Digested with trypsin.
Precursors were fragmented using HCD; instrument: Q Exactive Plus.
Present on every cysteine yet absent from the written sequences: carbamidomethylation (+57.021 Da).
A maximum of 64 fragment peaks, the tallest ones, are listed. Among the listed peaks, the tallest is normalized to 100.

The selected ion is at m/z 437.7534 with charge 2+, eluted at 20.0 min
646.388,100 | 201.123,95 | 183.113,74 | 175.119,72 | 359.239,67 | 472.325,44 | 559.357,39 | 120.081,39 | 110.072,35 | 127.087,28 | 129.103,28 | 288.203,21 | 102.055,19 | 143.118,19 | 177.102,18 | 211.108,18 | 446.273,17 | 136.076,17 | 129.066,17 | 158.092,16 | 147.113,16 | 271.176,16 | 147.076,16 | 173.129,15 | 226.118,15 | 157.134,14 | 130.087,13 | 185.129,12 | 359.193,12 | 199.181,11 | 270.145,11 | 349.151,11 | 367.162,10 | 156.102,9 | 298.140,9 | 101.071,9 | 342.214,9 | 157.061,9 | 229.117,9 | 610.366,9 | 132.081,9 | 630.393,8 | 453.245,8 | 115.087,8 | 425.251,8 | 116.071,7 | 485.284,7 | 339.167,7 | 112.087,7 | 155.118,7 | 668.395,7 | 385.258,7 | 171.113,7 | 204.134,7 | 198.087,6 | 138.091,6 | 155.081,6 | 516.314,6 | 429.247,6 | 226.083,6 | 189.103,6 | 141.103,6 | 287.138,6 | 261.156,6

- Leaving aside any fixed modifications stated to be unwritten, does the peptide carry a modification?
  The answer is no.

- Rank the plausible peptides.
  * EVSSLALR, confident, 99%

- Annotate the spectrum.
  102.055 = a1 | 112.087 = imm. R-NH3 | 157.134 = int LA-CO | 158.092 = y1-NH3 | 175.119 = y1 | 185.129 = int LA | 201.123 = a2 | 211.108 = b2-H2O | 229.117 = b2 | 271.176 = y2-NH3 | 288.203 = y2 | 298.140 = b3-H2O | 342.214 = y3-NH3 | 359.193 = int SSLA | 359.239 = y3 | 472.325 = y4 | 559.357 = y5 | 646.388 = y6

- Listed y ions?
  y1, y2, y3, y4, y5 and y6.

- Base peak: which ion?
  Peak m/z 646.388 -> y6: the last 6 residues (SSLALR), charge 1+.

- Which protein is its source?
  ATP synthase subunit b (atpF, A0A177LX23, Methylomonas methanica), residues 123 to 130 (other genes whose proteins hold it: 1).

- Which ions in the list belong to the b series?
  b2.